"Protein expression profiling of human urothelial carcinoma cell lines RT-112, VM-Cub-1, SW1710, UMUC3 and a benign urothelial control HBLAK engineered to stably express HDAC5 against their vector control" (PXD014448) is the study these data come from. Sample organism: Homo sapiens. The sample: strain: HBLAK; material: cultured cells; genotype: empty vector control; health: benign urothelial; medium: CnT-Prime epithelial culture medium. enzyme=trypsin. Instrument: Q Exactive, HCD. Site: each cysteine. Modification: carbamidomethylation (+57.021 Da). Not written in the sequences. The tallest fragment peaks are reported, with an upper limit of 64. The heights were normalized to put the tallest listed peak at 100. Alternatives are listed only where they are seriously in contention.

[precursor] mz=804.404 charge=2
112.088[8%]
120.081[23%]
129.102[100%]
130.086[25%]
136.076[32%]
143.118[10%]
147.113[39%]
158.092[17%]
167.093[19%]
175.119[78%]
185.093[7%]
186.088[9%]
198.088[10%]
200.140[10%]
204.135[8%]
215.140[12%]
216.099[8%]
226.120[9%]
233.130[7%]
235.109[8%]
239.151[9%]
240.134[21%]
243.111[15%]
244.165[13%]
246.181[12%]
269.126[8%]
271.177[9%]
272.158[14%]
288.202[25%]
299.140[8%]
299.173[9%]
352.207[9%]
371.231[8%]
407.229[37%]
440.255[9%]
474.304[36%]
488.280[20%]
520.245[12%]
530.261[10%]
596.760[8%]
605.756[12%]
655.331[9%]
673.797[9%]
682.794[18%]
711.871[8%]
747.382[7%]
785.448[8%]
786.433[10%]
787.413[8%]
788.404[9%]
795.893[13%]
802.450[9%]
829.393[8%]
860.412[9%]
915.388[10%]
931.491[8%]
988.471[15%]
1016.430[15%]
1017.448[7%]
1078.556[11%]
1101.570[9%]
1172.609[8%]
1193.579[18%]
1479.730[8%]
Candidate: KSGYAIQADEEQLR
Assignment confidence: 99%
Also possible: none
Chemical formula: C68H110N20O25
Explained intensity: 24%
Organism: Homo sapiens
Neutral mass: 1606.793 Da
Fragment annotation: y1 (175.119), y2 (288.202), y7 (860.412), y8 (988.471), y9 (1101.570), y10 (1172.609), y13 (1479.730), y1-NH3 (158.092), y2-NH3 (271.177), precursor-NH3++ (795.893), imm(R-NH3) (112.088), imm(Y) (136.076)